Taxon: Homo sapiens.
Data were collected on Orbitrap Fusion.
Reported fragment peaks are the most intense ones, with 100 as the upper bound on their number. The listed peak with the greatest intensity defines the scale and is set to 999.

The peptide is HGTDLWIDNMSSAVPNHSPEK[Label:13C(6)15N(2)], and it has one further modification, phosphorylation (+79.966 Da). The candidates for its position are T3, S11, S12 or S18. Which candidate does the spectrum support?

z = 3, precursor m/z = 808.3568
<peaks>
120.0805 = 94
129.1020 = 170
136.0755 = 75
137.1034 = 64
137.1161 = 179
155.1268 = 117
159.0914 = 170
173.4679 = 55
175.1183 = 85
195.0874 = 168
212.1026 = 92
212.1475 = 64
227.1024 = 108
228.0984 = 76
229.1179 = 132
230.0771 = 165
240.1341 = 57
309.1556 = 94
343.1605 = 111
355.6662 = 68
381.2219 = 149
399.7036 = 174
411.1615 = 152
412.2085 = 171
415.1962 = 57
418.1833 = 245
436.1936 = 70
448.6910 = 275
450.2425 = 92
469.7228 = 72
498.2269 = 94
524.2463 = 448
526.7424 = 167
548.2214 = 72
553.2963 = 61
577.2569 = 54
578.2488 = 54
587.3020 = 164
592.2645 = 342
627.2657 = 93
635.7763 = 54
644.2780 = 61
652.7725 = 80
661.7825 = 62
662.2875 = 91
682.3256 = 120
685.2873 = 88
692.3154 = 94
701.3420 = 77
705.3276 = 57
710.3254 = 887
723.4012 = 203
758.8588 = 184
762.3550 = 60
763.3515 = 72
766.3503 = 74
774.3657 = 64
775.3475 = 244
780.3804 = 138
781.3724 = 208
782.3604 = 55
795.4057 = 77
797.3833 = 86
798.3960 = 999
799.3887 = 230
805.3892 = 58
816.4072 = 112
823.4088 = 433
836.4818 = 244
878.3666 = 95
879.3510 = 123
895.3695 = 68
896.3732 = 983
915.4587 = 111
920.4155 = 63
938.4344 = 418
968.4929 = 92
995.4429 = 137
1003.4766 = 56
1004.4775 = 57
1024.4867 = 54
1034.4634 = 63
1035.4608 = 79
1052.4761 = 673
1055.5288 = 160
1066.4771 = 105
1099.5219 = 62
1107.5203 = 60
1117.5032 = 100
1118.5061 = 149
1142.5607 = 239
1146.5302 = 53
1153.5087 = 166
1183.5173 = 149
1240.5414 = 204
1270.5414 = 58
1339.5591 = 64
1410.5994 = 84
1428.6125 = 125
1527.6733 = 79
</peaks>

With the modification at S18, the peptide reads HGTDLWIDNMSSAVPNHS[Phospho]PEK[Label:13C(6)15N(2)]. The signal assigned to y7^2+ at 448.6910, y7 at 896.3732 and y8 at 995.4429 is compatible with S18 and not with S12. The ion evidence from y7^2+ at 448.6910, y7 at 896.3732 and y10 at 1153.5087 matches a modified S18 and not a modification on S11. A modification at S18 accounts for b6 at 710.3254, y7 at 896.3732 and b9 at 1052.4761, whereas one at T3 does not.

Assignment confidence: very high
Peak labels: 155.1268 [y1]; 381.2219 [y3]; 548.2214 [y4]; 896.3732 [y7]; 448.6910 [y7^2+]; 995.4429 [y8]; 498.2269 [y8^2+]; 1066.4771 [y9]; 1153.5087 [y10]; 577.2569 [y10^2+]; 1240.5414 [y11]; 195.0874 [b2]; 411.1615 [b4]; 524.2463 [b5]; 710.3254 [b6]; 355.6662 [b6^2+]; 823.4088 [b7]; 412.2085 [b7^2+]; 938.4344 [b8]; 469.7228 [b8^2+]; 1052.4761 [b9]; 526.7424 [b9^2+]; 1183.5173 [b10]; 592.2645 [b10^2+]; 1270.5414 [b11]; 635.7763 [b11^2+]; 1428.6125 [b13]; 1527.6733 [b14]; 137.1161 [y1-H2O]; 450.2425 [y4-H3PO4]; 587.3020 [y5-H3PO4]; 701.3420 [y6-H3PO4]; 798.3960 [y7-H3PO4]; 878.3666 [y7-H2O]; 879.3510 [y7-NH3]; 399.7036 [y7-H3PO4^2+]; 968.4929 [y9-H3PO4]; 1055.5288 [y10-H3PO4]; 1142.5607 [y11-H3PO4]; 692.3154 [b6-H2O]; 805.3892 [b7-H2O]; 920.4155 [b8-H2O]; 1034.4634 [b9-H2O]; 1035.4608 [b9-NH3]; 627.2657 [b11-NH3^2+]; 1339.5591 [b12-H2O]; 1410.5994 [b13-H2O]; 682.3256 [a6]; 795.4057 [a7]; 1024.4867 [a9]; 212.1026 [internal-PN]; 227.1024 [internal-PE]; 229.1179 [internal-DL]; 230.0771 [internal-DN]; 343.1605 [internal-IDN]; 415.1962 [internal-DLW]; 159.0914 [immonium W]; 799.3887 [y7-H3PO4 13C]